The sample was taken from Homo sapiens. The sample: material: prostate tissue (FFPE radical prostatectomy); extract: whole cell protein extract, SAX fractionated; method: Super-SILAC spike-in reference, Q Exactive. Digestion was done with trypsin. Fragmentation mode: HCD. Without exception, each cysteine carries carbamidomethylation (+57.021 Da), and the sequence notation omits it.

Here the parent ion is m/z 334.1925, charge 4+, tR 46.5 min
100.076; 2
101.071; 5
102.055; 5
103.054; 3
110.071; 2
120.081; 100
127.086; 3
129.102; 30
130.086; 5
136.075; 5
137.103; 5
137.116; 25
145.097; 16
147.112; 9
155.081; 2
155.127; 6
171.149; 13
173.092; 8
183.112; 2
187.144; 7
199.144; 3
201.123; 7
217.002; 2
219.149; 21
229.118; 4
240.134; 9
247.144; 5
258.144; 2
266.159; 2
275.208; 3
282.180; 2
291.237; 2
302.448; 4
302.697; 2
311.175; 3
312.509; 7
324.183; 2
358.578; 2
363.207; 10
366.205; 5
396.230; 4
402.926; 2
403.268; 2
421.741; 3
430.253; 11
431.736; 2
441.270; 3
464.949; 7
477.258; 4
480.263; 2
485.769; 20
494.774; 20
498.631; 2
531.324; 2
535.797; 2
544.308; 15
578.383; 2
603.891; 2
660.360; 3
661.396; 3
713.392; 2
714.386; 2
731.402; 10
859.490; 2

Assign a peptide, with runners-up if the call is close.
FVVEKAEQQKK - near certain, 99%

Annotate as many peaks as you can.
Q immonium at 101.07, E immonium at 102.06, F immonium at 120.08, y(1)-H2O at 129.10, y(1)-NH3 at 130.09, y(1) at 147.11, internal VV-CO at 171.15, internal VV at 199.14, internal VE-CO at 201.12, a(2) at 219.15, internal VE at 229.12, internal EK-H2O at 240.13, b(2) at 247.14, internal EK at 258.14, y(2) at 275.21, y(9)^3 at 363.21, y(6)^2 at 366.21, y(10)^3 at 396.23, y(3) at 403.27, y(7)-NH3^2 at 421.74, y(7)^2 at 430.25, y(8)-H2O^2 at 485.77, y(8)^2 at 494.77, y(4) at 531.32, y(9)-NH3^2 at 535.80, y(9)^2 at 544.31, y(5) at 660.36, y(6)-H2O at 713.39, y(6) at 731.40, y(7) at 859.49

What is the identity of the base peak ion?
The peak at m/z 120.081 is F immonium: the immonium ion of phenylalanine.